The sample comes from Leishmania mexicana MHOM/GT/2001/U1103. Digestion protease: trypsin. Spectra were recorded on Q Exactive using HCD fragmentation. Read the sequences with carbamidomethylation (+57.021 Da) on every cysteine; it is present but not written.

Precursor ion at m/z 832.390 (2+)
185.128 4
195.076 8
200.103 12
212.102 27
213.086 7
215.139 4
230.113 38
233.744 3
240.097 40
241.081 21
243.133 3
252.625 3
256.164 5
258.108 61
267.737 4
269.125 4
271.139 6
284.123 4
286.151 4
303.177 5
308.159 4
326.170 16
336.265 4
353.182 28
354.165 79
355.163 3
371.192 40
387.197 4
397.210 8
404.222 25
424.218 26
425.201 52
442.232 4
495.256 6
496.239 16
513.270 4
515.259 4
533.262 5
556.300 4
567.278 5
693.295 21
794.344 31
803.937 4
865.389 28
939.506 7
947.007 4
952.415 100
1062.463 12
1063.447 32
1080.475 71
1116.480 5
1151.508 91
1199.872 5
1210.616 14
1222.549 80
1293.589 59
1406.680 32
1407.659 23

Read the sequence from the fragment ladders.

The neutral mass is 1662.765 Da for the 2+ precursor at m/z 832.390.

Reading from the C-terminal end, the y series starts at water plus a proton (19.018):
y2 303.177: +284.159 = tentatively Q + R, order unknown
y3 404.222: +101.045 = T
y4 533.262: +129.040 = E
y5 693.295: +160.033 = C(+57.02)
y6 794.344: +101.049 = T
y7 865.389: +71.045 = A
y8 952.415: +87.026 = S
y9 1080.475: +128.060 = Q
y10 1151.508: +71.033 = A
y11 1222.549: +71.041 = A
y12 1293.589: +71.040 = A
y13 1406.680: +113.091 = L/I
Remainder from the last y ion to MH+: 257.09 = tentatively C(+57.02) + P, or E + Q, order unknown

b series (read from the N-terminus; start 1.007, a proton):
b2 258.108: +257.101 = tentatively A + W, or C(+57.02) + P, or E + Q, order unknown
b3 371.192: +113.084 = L/I
b4 442.232: +71.040 = A
b5 513.270: +71.038 = A

Result: (257.101 Da)LAAAQSATCET(284.159 Da), incomplete where a mass is shown. Each L may be isoleucine.

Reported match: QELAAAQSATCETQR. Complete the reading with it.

257.101 = QE (calculated 257.101)
284.159 = QR (calculated 284.160)
Whole peptide: calculated 1662.763 Da, measured 1662.765.

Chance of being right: 0.99
Peaks accounted for:
185.128  internal LA
200.103  internal AQ
215.139  internal EL-CO
230.113  a2
240.097  b2-H2O
241.081  b2-NH3
243.133  internal EL
256.164  internal LAA
258.108  b2
271.139  internal AAQ
286.151  y2-NH3
303.177  y2
353.182  b3-H2O
354.165  b3-NH3
371.192  b3
387.197  y3-NH3
404.222  y3
424.218  b4-H2O
425.201  b4-NH3
442.232  b4
495.256  b5-H2O
496.239  b5-NH3
513.270  b5
515.259  y4-H2O
533.262  y4
567.278  b6-NH3
693.295  y5
794.344  y6
865.389  y7
952.415  y8
1062.463  y9-H2O
1063.447  y9-NH3
1080.475  y9
1151.508  y10
1222.549  y11
1293.589  y12
1406.680  y13